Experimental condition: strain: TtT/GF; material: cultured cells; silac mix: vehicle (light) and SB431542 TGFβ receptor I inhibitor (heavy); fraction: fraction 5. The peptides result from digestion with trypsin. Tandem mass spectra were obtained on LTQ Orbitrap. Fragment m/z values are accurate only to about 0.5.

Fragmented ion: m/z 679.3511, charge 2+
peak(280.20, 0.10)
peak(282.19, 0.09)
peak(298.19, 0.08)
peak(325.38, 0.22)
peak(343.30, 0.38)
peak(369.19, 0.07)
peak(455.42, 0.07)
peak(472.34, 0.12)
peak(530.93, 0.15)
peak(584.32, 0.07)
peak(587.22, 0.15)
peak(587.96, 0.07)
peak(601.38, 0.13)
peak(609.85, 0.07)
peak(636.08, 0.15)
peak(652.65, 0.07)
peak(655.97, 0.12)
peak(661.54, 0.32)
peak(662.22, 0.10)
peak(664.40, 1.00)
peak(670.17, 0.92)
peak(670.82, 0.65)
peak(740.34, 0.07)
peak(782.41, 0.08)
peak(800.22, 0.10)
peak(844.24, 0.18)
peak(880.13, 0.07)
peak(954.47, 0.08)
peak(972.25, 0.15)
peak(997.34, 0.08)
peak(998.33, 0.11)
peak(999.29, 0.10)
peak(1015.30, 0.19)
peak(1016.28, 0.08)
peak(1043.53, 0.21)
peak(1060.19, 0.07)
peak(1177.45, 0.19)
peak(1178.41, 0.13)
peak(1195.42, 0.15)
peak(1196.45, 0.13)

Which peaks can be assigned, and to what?
343.30 y2 +R(+6)R(+6) | 472.34 y3 +E | 601.38 y4 +E | 530.93 y8²⁺ | 587.22 y9²⁺ +L | 636.08 y10²⁺ +P | 298.19 b3 +SPL | 369.19 b4 +A | 1177.45 b10 | 455.42 y3-NH3 | 584.32 y4-NH3 | 1043.53 y8-NH3 | 280.20 b3-H2O | 740.34 b7-NH3 | 997.34 b9-H2O | 670.17 prec-H2O²⁺ | 1178.41 b10+i

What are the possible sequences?
* SPLAQMEEER(+6)R(+6): very high

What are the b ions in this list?
b3, b4 and b10.

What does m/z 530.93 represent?
Assignment for m/z 530.93: y8²⁺, i.e. the last 8 residues (AQMEEERR), charge 2+.

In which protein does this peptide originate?
Septin-7 (Septin7, O55131), residues 333 to 343.

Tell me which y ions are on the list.
y2, y3, y4, y8, y9 and y10.